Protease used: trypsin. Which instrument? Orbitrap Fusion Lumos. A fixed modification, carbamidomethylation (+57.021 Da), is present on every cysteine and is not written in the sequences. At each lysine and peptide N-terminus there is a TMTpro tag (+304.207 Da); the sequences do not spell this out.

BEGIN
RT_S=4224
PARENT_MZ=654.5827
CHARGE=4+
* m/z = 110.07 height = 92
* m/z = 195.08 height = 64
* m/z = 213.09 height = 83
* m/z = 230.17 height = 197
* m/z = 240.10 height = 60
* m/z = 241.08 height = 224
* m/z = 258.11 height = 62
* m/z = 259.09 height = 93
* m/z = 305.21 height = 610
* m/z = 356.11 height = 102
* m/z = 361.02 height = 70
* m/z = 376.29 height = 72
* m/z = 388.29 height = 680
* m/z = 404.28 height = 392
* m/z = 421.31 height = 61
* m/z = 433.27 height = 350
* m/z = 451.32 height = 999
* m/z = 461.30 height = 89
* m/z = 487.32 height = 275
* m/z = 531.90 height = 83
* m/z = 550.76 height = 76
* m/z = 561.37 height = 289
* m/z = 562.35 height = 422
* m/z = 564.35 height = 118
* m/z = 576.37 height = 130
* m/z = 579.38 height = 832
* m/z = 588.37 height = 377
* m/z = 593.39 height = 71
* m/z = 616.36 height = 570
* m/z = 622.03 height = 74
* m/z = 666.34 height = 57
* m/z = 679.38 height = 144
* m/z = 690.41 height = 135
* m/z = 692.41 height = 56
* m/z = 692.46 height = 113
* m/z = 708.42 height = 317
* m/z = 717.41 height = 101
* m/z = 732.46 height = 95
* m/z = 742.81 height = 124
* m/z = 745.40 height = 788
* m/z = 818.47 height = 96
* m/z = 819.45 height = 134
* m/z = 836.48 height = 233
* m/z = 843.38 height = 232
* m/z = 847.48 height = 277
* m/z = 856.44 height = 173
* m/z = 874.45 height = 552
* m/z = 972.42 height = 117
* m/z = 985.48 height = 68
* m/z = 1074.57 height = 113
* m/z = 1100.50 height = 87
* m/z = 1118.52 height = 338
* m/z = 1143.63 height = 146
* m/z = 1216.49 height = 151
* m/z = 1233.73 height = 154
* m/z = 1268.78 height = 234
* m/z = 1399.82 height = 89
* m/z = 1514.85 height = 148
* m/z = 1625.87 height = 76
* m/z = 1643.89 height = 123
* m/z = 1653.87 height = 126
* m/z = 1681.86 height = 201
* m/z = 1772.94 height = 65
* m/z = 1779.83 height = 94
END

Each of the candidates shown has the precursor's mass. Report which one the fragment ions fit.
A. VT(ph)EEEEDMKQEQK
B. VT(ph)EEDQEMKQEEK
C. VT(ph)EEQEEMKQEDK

VT(ph)EEEEDMKQEQK (A). b and y ions matched: 14 for A, 4 for B and 5 for C.

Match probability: 99%
Peak assignments:
mz,ion
451.32,y1
579.38,y2
745.40,b4-H3PO4
305.21,intact tag
616.36,b3-H3PO4
874.45,b5-H3PO4
562.35,y2-NH3
404.28,b1
1118.52,b7-H3PO4
708.42,y3
561.37,y2-H2O
487.32,b2-H3PO4
1268.78,y5
836.48,y4
843.38,b4
241.08,internal EE-H2O
1681.86,b9-H3PO4
1216.49,b7
1514.85,y7
679.38,internal DMK
690.41,y3-H2O
819.45,y4-NH3
1643.89,y8
564.35,internal MK
972.42,b5
818.47,y4-H2O
1779.83,b9
259.09,internal EE
1399.82,y6
1625.87,y8-H2O
376.29,a1
1772.94,y9
258.11,internal QE
240.10,internal QE-H2O
692.41,internal MKQ